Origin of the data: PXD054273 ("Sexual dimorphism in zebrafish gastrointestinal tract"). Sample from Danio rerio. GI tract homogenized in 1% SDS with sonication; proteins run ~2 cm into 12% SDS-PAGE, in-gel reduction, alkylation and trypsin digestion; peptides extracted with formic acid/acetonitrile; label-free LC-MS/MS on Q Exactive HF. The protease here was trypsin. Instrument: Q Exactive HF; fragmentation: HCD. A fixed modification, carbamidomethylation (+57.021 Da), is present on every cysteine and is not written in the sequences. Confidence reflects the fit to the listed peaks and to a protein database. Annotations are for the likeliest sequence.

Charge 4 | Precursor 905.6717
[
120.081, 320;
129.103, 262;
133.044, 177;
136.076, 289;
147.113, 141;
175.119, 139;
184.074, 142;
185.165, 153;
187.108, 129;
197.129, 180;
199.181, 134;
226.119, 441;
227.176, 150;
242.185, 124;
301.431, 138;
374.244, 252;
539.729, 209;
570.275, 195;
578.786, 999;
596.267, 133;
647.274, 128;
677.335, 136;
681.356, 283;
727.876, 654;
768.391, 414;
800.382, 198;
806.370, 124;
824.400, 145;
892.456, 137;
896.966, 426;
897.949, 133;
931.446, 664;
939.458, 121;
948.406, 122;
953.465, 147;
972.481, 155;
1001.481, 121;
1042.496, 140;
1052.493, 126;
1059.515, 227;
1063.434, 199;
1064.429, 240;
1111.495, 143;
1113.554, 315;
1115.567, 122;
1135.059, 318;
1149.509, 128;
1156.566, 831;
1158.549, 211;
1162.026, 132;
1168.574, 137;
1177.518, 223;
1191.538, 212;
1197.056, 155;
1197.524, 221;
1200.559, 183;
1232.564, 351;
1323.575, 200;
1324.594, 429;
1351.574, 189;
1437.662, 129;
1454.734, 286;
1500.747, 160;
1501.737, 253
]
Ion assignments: 147.113 -> y1 +K; 681.356 -> y7; 768.391 -> y8 +S; 931.446 -> y9 +Y; 1059.515 -> y10 +Q; 1156.566 -> y11 +P; 578.786 -> y11++; 1135.059 -> y22++; 800.382 -> b7; 539.729 -> b9++ +MM(ox); 1191.538 -> b10 +L; 596.267 -> b10++; 1351.574 -> b11 +C; 1197.056 -> b21++; 1232.564 -> b22++ +A; 129.103 -> y1-H2O; 187.108 -> y4-NH3++; 1042.496 -> y10-NH3; 570.275 -> y11-NH3++; 1323.575 -> a11; 226.119 -> PQ internal; 120.081 -> F immonium; 133.044 -> C(cam) immonium; 136.076 -> Y immonium
Best match: SPSHPFFMM(ox)LCPPAPHSPWTAAPQYSGSFSGVK
Conf.: 0.45
Close rivals: SPSHPFFM(ox)MLCPPAPHSPWTAAPQYSGSFSGVK [0.45]
The fragments leave the site open.
Taxon: Danio rerio
Observed mass: 3618.658 Da